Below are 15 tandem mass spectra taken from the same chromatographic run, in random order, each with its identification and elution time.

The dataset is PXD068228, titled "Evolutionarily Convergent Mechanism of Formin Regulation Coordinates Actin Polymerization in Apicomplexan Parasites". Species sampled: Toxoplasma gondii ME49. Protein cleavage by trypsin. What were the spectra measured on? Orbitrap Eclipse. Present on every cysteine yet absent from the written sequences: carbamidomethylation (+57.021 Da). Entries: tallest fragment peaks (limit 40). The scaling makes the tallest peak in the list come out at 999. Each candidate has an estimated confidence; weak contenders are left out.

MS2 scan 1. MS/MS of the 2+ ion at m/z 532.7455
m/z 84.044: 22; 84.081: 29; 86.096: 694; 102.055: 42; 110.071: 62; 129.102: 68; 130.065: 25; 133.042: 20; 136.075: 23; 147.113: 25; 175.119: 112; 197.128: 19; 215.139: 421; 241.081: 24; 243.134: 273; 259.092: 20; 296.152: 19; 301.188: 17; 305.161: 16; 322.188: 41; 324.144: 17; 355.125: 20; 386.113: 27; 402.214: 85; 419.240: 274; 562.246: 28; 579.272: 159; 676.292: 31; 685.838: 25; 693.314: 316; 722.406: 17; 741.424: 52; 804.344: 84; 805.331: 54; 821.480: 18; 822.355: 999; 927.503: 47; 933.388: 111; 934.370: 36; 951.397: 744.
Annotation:
y1 +R	175.119
y2 +F	322.188
y3 +P	419.240
y4 +C	579.272
y5 +N	693.314
y6 +E	822.355
y7 +E	951.397
b2 +IE	243.134
y2-17	305.161
y3-17	402.214
y4-17	562.246
y5-17	676.292
y6-18	804.344
y6-17	805.331
y7-18	933.388
y7-17	934.370
a2	215.139
internal-EE-18	241.081
internal-EE	259.092
Imm-E-18	84.044
Imm-L/I	86.096
Imm-E	102.055
Imm-C(cam)	133.042
Call: IEENCPFR (0.99)
RT (min): 27.8

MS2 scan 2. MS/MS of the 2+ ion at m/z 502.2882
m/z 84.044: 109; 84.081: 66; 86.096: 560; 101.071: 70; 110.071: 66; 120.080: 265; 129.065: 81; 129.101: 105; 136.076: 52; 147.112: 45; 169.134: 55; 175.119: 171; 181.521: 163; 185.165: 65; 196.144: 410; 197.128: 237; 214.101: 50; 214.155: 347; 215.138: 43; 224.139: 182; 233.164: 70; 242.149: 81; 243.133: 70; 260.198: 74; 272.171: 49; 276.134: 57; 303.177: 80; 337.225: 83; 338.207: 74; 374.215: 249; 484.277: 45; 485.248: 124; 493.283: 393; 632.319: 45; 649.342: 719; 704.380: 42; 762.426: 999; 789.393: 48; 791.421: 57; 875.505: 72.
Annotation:
y1 +R	175.119
y2 +Q	303.177
y3 +A	374.215
y5 +FQ	649.342
y6 +L	762.426
y7 +I	875.505
b2 +QI	242.149
y4-17	485.248
y5-17	632.319
b2-18	224.139
b3-18	337.225
b3-17	338.207
a1	101.071
a2	214.155
parent-18^2	493.283
internal-FQ	276.134
Imm-Q-17	84.044
Imm-L/I	86.096
Imm-F	120.080
Call: QILFQAQR (0.99)
RT (min): 38.6

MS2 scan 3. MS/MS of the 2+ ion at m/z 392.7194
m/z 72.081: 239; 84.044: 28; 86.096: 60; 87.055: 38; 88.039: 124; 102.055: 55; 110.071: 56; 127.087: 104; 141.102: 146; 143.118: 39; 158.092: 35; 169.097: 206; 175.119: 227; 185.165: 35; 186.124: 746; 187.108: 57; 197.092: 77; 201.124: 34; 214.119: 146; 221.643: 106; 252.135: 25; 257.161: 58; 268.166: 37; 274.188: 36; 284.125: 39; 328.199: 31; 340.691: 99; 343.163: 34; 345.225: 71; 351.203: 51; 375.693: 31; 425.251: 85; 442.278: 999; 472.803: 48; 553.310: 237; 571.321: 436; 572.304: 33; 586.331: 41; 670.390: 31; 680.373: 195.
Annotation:
y1 +R	175.119
y2 +V	274.188
y3 +A	345.225
y4 +P	442.278
y4^2	221.643
y5 +E	571.321
y6 +V	670.390
b2 +NV	214.119
b3 +E	343.163
y1-17	158.092
y2-17	257.161
y3-17	328.199
y4-17	425.251
y5-18	553.310
b2-17	197.092
a1	87.055
a2	186.124
internal-PA-28	141.102
internal-PA	169.097
internal-PAV	268.166
Imm-V	72.081
Imm-E-18	84.044
Imm-E	102.055
Call: NVEPAVR (0.99)
RT (min): 14.6

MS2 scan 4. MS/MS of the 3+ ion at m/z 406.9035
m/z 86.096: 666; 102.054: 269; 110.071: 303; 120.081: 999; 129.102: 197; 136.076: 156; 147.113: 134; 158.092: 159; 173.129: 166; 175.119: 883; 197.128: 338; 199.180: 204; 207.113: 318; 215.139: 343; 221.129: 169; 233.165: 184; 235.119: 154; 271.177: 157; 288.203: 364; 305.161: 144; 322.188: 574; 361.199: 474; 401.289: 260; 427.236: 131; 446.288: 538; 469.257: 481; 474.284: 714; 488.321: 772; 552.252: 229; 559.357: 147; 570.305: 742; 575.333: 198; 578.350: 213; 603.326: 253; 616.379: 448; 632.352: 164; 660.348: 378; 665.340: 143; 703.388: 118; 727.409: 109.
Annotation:
y1 +R	175.119
y2 +L	288.203
y3 +L	401.289
y4 +S	488.321
y5 +A	559.357
y6 +G	616.379
b3 +RFG	361.199
b4 +L	474.284
b5 +E	603.326
b6 +G	660.348
y1-17	158.092
y2-17	271.177
y7-18	727.409
a4	446.288
a5	575.333
a6	632.352
Imm-L/I	86.096
Imm-E	102.054
Imm-F	120.081
Call: RFGLEGASLLR (0.99)
RT (min): 61.5

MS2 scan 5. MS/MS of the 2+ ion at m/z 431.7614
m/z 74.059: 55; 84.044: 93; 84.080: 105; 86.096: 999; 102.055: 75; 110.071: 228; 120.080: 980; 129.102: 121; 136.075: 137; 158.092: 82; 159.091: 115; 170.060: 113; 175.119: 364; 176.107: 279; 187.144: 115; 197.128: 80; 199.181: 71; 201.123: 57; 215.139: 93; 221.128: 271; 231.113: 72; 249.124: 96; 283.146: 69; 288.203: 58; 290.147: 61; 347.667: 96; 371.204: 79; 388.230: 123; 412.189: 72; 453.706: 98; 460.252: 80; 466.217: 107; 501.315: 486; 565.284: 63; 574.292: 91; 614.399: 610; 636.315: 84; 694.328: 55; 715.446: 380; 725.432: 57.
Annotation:
y1 +R	175.119
y3 +VN	388.230
y4 +L	501.315
y5 +L	614.399
b2 +TF	249.124
y1-17	158.092
y3-17	371.204
b2-18	231.113
a1	74.059
a2	221.128
Imm-L/I	86.096
Imm-F	120.080
Call: TFLLVNR (0.95)
RT (min): 61.7

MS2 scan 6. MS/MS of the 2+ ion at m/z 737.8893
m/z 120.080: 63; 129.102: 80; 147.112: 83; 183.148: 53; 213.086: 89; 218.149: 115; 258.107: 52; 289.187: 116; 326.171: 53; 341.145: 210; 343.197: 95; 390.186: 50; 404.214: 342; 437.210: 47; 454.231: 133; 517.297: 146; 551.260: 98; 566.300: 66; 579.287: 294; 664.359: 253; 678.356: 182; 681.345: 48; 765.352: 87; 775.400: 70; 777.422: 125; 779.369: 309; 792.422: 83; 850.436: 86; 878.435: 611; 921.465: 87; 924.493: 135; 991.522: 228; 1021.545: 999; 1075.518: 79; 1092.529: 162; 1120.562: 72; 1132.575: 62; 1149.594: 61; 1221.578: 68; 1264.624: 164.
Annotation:
y5	579.287
y6 +V	678.356
y7 +V	777.422
y8 +F	924.493
y9 +P	1021.545
y10 +Q	1149.594
y11 +D	1264.624
y12^2 +P	681.345
b3 +LPD	326.171
b4 +Q	454.231
y10-17	1132.575
y10-18^2	566.300
b11-17	1120.562
a2	183.148
internal-PD	213.086
internal-PDQ	341.145
Imm-F	120.080
Call: LPDQPFVVPGSYR (0.99)
RT (min): 74.0

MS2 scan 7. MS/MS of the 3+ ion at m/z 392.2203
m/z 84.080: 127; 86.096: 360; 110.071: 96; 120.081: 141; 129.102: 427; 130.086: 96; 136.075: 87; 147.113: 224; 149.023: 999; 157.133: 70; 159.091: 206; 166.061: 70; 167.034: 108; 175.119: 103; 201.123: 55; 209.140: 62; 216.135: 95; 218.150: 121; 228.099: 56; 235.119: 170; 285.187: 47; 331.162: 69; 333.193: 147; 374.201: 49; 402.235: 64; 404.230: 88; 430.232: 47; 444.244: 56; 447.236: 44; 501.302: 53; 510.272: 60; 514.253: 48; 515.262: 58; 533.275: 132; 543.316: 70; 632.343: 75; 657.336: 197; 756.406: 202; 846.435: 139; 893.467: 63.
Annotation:
y1 +K	147.113
y2 +W	333.193
y3 +A	404.230
y4 +E	533.275
y5 +V	632.343
y7 +DV	846.435
b2 +IS	201.123
b4 +KD	444.244
b5 +V	543.316
y1-18	129.102
y1-17	130.086
y4-18	515.262
internal-SKD	331.162
internal-SKDV	430.232
Imm-K-17	84.080
Imm-L/I	86.096
Imm-W	159.091
Call: ISKDVVEAWK (0.99)
RT (min): 39.0

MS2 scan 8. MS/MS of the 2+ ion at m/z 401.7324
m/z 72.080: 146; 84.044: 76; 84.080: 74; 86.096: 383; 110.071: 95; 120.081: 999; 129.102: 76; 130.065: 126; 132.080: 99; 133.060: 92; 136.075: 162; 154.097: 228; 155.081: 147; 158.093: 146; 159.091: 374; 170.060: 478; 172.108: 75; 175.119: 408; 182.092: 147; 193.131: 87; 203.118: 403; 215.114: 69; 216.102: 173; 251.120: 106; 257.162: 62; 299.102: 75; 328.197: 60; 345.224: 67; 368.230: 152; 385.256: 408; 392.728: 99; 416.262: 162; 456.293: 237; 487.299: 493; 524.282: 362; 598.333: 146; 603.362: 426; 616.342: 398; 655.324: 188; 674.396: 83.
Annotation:
y1 +R	175.119
y3 +PL	385.256
y4 +A	456.293
y5 +F	603.362
y6 +A	674.396
y1-17	158.093
y3-17	368.230
b2-18	182.092
a2	172.108
parent-18^2	392.728
Imm-Q-17	84.044
Imm-L/I	86.096
Imm-F	120.081
Call: QAFAPLR (0.99)
Probable second peptide in the scan: WEAALGR/2 at m/z 401.71, with y3 345.224, y4 416.262, y5 487.299, y6 616.342
RT (min): 31.7

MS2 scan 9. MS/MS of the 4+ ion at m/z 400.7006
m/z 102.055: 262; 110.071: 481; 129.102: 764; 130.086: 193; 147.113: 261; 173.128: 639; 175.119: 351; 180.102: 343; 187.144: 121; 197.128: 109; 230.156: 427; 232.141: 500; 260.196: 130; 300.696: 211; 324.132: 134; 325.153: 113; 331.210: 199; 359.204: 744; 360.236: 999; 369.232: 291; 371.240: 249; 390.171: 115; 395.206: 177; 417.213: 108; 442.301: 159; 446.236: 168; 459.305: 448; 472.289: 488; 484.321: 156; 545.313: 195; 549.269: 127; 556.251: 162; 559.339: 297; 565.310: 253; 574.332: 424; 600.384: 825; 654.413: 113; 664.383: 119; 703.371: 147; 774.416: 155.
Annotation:
y1 +K	147.113
y3 +GR	360.236
y4 +V	459.305
y4^2	230.156
y5 +D	574.332
y6 +E	703.371
y7 +A	774.416
y10^2 +HGE	549.269
b3 +LM[Oxidation]E	390.171
y1-18	129.102
y1-17	130.086
b2-64	197.128
internal-HGE	324.132
Imm-E	102.055
Imm-H	110.071
Call: LM[Oxidation]ELHGEAEDVGRK (0.99)
RT (min): 17.9

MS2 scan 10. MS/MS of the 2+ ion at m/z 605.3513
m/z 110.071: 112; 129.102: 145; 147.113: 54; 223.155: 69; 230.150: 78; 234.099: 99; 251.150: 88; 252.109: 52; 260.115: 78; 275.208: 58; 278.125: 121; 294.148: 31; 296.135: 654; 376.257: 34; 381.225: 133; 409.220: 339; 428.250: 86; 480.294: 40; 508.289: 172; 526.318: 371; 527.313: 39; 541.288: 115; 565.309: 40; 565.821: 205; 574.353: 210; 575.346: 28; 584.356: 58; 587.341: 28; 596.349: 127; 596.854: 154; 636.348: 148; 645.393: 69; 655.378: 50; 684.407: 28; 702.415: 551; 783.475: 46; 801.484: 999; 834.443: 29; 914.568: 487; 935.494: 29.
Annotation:
y1 +K	147.113
y2 +K	275.208
y3 +T	376.257
y5 +PT	574.353
y6 +A	645.393
y7 +G	702.415
y8 +V	801.484
y9 +I	914.568
y10^2 +H	526.318
b3 +GTH	296.135
b4 +I	409.220
b5 +V	508.289
b6 +G	565.309
b7 +A	636.348
b9 +PT	834.443
b10 +T	935.494
y1-18	129.102
y7-18	684.407
y8-18	783.475
b3-18	278.125
a4	381.225
a5	480.294
parent-18^2	596.349
internal-HI-28	223.155
internal-TK	230.150
internal-HI	251.150
internal-PTTK	428.250
Imm-H	110.071
parent-18^2+i	596.854
Call: GTHIVGAPTTKK (0.99)
RT (min): 12.8

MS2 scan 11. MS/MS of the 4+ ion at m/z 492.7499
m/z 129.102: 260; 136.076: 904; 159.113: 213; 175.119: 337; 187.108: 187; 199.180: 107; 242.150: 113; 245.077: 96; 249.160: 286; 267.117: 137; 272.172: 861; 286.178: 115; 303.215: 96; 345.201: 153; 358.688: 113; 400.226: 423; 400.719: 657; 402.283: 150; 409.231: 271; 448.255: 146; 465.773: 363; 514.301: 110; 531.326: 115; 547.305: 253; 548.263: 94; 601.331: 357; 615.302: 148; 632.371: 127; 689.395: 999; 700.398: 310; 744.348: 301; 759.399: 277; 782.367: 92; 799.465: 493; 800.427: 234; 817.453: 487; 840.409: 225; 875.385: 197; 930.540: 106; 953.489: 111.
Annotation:
y1 +R	175.119
y2 +K	303.215
y3 +V	402.283
y4 +E	531.326
y5 +T	632.371
y6 +G	689.395
y6^2	345.201
y7 +Q	817.453
y7^2	409.231
y8 +L	930.540
y8^2	465.773
y9^2 +Y	547.305
b5	615.302
b6 +E	744.348
b7 +M	875.385
y4-17	514.301
y7-17	800.427
y7-18^2	400.226
y7-17^2	400.719
internal-LQ	242.150
internal-ED	245.077
Imm-Y	136.076
Call: IKEEDEMYLQGTEVKR (0.99)
RT (min): 37.8

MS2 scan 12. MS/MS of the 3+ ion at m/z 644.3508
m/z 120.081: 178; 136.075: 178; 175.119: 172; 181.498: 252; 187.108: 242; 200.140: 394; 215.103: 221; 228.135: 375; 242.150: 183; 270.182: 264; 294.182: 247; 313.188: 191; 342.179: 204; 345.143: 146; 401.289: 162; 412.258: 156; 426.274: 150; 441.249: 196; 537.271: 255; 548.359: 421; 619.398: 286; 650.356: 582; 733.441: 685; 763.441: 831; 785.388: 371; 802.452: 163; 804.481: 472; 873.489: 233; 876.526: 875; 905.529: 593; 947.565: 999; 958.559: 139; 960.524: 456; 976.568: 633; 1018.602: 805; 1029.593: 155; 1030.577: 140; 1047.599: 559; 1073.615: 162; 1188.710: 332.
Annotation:
y1 +R	175.119
y3 +LL	401.289
y4 +F	548.359
y5 +A	619.398
y6 +N	733.441
y7 +A	804.481
y8 +T	905.529
y9 +A	976.568
y10 +A	1047.599
b2 +NL	228.135
b3 +N	342.179
b4 +V	441.249
b7 +TQD	785.388
y9-18	958.559
y10-18	1029.593
y10-17	1030.577
a2	200.140
internal-DV-28	187.108
internal-DV	215.103
internal-VAA	242.150
internal-TQD	345.143
Imm-F	120.081
Call: NLNVTQDVAATANAFLLR (0.99)
RT (min): 104.7

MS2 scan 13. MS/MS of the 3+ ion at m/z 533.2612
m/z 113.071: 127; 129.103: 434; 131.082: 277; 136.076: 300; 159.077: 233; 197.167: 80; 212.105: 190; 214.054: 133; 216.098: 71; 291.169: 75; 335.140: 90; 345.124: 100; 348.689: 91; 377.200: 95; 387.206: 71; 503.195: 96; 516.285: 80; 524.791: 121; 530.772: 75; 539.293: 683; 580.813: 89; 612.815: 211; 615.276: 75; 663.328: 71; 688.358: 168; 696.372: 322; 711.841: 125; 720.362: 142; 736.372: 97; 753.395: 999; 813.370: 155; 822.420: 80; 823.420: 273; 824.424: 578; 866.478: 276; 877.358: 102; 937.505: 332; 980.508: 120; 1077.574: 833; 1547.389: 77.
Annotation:
y6	696.372
y6^2	348.689
y7 +G	753.395
y7^2	377.200
y8 +I	866.478
y9 +N	980.508
y10 +P	1077.574
y10^2	539.293
y11^2 +M[Oxidation]	612.815
y12^2 +T	663.328
y13^2 +N	720.362
b2 +GT	159.077
y1-18	129.103
y5-17	516.285
y7-17	736.372
y10-17^2	530.772
y11-64^2	580.813
y13-64^2	688.358
y13-17^2	711.841
b5-18	503.195
a2	131.082
internal-PN	212.105
internal-TN	216.098
Imm-Y	136.076
Call: GTNTM[Oxidation]PNIGYGSNKK (0.99)
RT (min): 16.1

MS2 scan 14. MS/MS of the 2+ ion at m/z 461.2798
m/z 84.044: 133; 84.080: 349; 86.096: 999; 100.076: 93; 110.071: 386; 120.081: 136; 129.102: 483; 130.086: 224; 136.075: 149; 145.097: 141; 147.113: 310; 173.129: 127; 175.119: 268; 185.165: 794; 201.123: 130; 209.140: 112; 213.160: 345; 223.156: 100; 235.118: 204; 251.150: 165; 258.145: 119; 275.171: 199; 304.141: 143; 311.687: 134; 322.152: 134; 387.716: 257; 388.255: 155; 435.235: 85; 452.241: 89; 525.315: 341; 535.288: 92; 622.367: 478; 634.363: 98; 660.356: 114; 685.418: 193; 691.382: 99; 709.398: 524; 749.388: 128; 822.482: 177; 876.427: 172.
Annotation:
y1 +K	147.113
y2 +Q	275.171
y3 +L	388.255
y4 +H	525.315
y5 +P	622.367
y5^2	311.687
y6 +S	709.398
y7 +L	822.482
b2 +VL	213.160
y1-18	129.102
y1-17	130.086
y2-17	258.145
y6-18	691.382
a2	185.165
internal-LS-28	173.129
internal-LS	201.123
internal-HL-28	223.156
internal-PH	235.118
internal-HL	251.150
internal-SPH-18	304.141
internal-SPH	322.152
internal-LSPH	435.235
Imm-Q-17	84.044
Imm-K-17	84.080
Imm-L/I	86.096
Imm-H	110.071
Call: VLSPHLQK (0.99)
RT (min): 17.1

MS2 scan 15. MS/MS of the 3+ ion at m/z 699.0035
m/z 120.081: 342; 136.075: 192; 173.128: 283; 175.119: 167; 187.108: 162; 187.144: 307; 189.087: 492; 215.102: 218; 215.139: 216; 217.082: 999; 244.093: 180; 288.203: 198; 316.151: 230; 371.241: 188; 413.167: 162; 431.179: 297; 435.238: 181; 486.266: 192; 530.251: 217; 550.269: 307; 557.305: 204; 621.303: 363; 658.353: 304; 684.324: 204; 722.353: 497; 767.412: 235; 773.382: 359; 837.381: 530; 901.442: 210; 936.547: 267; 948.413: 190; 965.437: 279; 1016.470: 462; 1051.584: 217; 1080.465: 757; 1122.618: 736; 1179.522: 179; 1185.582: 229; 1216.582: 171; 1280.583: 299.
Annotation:
y1 +R	175.119
y2 +L	288.203
y3 +M[Oxidation]	435.238
y4 +D	550.269
y5 +A	621.303
y6 +T	722.353
y7 +D	837.381
y8 +Q	965.437
y9 +D	1080.465
y10 +V	1179.522
y11 +T	1280.583
b2 +SE	217.082
b3 +V	316.151
b4 +D	431.179
b5 +V	530.251
y3-64	371.241
y4-64	486.266
y5-64	557.305
y6-64	658.353
y7-64	773.382
y8-64	901.442
y8-17	948.413
y9-64	1016.470
y11-64	1216.582
b4-18	413.167
b7-18	684.324
a2	189.087
internal-VD-28	187.108
internal-TI-28	187.144
internal-VD	215.102
internal-TI	215.139
internal-DQ	244.093
Call: SEVDVATITVDQDTADM[Oxidation]LR (0.99)
RT (min): 75.9